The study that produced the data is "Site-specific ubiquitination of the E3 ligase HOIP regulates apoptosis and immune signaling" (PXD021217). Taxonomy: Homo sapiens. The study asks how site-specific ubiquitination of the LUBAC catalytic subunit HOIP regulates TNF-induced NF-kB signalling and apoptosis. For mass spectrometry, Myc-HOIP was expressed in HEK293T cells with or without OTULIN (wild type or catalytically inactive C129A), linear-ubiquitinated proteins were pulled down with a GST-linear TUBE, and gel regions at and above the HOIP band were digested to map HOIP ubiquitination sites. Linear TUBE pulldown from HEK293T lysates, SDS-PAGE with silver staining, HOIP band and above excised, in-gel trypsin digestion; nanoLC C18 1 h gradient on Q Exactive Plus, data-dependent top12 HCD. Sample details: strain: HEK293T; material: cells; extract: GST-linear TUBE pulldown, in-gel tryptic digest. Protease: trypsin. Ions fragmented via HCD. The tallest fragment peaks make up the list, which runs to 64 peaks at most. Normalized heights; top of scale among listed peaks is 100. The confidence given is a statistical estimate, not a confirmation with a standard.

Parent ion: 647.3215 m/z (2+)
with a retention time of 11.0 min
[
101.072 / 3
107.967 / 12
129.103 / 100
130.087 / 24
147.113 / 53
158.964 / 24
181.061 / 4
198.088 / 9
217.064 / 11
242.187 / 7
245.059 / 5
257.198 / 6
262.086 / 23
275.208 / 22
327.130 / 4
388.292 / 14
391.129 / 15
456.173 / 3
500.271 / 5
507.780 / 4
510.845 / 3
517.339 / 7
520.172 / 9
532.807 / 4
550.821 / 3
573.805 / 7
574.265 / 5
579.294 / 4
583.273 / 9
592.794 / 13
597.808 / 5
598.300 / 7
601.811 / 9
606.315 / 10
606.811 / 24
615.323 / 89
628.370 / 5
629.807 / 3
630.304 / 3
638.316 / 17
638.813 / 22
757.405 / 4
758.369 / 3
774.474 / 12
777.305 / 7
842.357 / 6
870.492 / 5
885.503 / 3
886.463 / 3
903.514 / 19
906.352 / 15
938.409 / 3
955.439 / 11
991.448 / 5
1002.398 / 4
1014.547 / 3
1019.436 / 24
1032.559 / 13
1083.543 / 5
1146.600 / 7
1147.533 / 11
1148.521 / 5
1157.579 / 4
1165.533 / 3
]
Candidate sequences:
1) M[Oxidation]NEEKEELKK [99%]
Mods: oxidation on M1
Calculated monoisotopic mass: 1292.6282 Da
Bonds covered: 8 of 9
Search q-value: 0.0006
Protein: TNFAIP3-interacting protein 1 (TNIP1, Q15025)
Protein's organism: Homo sapiens
Precursor neutral mass: 1292.628 Da
Fragment annotation: 129.103 [y1-H2O], 130.087 [y1-NH3], 147.113 [y1], 198.088 [b2-CH4SO], 242.187 [int. LK], 245.059 [b2-NH3], 257.198 [y2-H2O], 262.086 [b2], 275.208 [y2], 327.130 [b3-CH4SO], 388.292 [y3], 391.129 [b3], 456.173 [b4-CH4SO], 500.271 [int. KEEL], 507.780 [y8-H2O++], 517.339 [y4], 520.172 [b4], 573.805 [y9++], 574.265 [b9++], 615.323 [prec-CH4SO++], 628.370 [y5-H2O], 638.316 [prec-H2O++], 638.813 [prec-NH3++], 774.474 [y6], 777.305 [b6], 842.357 [b7-CH4SO], 885.503 [y7-H2O], 903.514 [y7], 906.352 [b7], 955.439 [b8-CH4SO], 991.448 [a8], 1014.547 [y8-H2O], 1019.436 [b8], 1032.559 [y8], 1146.600 [y9], 1147.533 [b9]